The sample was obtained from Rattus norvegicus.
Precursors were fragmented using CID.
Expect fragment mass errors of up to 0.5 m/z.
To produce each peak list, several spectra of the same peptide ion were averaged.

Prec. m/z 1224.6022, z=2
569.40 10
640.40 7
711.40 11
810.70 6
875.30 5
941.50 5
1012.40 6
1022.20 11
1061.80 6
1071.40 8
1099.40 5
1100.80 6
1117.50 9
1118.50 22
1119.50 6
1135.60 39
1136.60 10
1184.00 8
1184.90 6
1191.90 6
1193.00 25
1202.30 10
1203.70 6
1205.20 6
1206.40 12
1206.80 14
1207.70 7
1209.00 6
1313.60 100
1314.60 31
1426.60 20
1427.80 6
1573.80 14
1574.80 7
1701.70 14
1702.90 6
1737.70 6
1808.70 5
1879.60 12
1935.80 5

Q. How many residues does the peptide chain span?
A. It has 23 residues.

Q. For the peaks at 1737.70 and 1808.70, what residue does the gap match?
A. Observed 71.00, residue mass 71.04, matched to alanine (A).

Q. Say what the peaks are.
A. 569.40 [y5] | 640.40 [y6] | 711.40 [y7] | 810.70 [y8] | 941.50 [y9] | 1313.60 [y12] | 1426.60 [y13] | 1573.80 [y14] | 1701.70 [y16] | 1935.80 [y18] | 1061.80 [y20^2+] | 875.30 [b9] | 1022.20 [b10] | 1135.60 [b11] | 1737.70 [b16] | 1808.70 [b17] | 1117.50 [b11-H2O] | 1118.50 [b11-NH3 or y21^2+] | 1136.60 [b11 iso1] | 1314.60 [y12 iso1] | 1574.80 [y14 iso1]

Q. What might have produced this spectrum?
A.
#1 LVNVSSM(ox)GAM(ox)IPFQMVAAYASTK - 99%